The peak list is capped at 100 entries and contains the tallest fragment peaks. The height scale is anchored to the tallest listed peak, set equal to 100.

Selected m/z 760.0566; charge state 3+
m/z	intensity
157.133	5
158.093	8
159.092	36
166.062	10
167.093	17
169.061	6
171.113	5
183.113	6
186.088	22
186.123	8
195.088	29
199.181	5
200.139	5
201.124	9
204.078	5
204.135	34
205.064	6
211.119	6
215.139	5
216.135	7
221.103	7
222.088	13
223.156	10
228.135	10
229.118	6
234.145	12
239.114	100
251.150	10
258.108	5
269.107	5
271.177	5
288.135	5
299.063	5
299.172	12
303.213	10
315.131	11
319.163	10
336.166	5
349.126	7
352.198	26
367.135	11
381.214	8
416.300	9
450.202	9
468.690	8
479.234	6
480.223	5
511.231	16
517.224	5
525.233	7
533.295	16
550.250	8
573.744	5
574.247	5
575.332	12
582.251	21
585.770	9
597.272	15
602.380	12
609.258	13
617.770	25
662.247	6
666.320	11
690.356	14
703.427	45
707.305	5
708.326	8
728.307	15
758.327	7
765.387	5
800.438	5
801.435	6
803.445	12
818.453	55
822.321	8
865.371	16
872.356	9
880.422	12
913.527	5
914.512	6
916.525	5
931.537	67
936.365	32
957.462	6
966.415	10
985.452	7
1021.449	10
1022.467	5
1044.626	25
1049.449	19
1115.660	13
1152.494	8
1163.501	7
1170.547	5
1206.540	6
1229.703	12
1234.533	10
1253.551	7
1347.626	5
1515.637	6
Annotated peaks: y(2) +RK at 303.213; y(3) +I at 416.300; y(4) +W at 602.380; y(5) +T at 703.427; y(6) +D at 818.453; y(7) +L at 931.537; y(8) +L at 1044.626; y(9) +A at 1115.660; y(10) +N at 1229.703; b(2) +M(ox)G at 205.064; b(6) at 707.305; b(7) +N(deam) at 822.321; b(9) +GG at 936.365; b(9)(2+) at 468.690; b(10) +I at 1049.449; b(10)(2+) at 525.233; b(11) +N at 1163.501; b(11)(2+) at 582.251; b(12) +A at 1234.533; b(12)(2+) at 617.770; b(13) +L at 1347.626; y(3)-NH3(2+) at 200.139; y(6)-H2O at 800.438; y(6)-NH3 at 801.435; y(7)-H2O at 913.527; y(7)-NH3 at 914.512; b(7)-CH4SO at 758.327; b(10)-CH4SO at 985.452; b(11)-NH3(2+) at 573.744; b(12)-NH3(2+) at 609.258; a(12) at 1206.540; int. GGI at 228.135; int. INA at 299.172; immonium W at 159.092; b(11)-NH3(2+) iso1 at 574.247
Candidates, best first:
* M(ox)GNTRMN(deam)GGINALLDTWIRK: moderate, 75%
* MGNTRM(ox)N(deam)GGINALLDTWIRK: very low, 15%
These differ only in where the modification sits.
Neutral mass: 2277.148 Da

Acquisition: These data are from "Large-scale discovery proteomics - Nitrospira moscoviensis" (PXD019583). Sampled organism(s): Nitrospira moscoviensis. Digestion of the proteins employed trypsin. MS used: Q Exactive.